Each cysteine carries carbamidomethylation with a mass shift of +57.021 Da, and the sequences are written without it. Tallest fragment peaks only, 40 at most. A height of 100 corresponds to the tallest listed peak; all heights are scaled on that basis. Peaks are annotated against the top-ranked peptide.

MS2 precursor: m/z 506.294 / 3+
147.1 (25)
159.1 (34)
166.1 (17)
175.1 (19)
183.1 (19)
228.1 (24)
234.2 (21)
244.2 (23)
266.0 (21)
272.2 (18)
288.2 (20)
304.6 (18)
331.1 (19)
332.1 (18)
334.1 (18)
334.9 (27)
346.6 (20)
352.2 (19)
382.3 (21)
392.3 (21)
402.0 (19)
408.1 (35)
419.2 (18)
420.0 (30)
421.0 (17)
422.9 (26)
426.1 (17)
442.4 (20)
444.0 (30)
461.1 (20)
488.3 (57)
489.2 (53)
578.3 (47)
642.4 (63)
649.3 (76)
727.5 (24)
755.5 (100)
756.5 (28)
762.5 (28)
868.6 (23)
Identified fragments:
y(1) +K 147.1
y(2) +S 234.2
y(4) +SS 408.1
y(6) +AV 578.3
y(7) +A 649.3
y(8) +L 762.5
b(7) 755.5
b(8) +L 868.6
b(6) or b(13)++ 642.4
b(7) M+1 756.5
Candidate: REIVSGLLAAVSSSK
Probability correct: 99%
Formula: C65H117N19O22
Monoisotopic mass: 1515.8621 Da
Explained intensity: 39%
Cleavages seen: 6 of 14
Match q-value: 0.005
Source protein: Protein ITPRID2 (ITPRID2, P28290)
Position in protein: 1236-1250
Neutral mass: 1515.860 Da

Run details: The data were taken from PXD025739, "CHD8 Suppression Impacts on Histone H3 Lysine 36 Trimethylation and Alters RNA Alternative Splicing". The sample material stems from Homo sapiens. The sample: strain: iPSC-derived neural progenitor line GM8330-8; material: nuclear fraction; treatment: CHD8 immunoprecipitation (antibody NB100-60418, C-terminal); extract: co-immunoprecipitate, in-gel trypsin digest. Enzyme used for proteolysis: trypsin. The fragmentation method was HCD, and the measurements were made on Orbitrap Fusion. Fragment masses are of low resolution, good to about 0.5 m/z.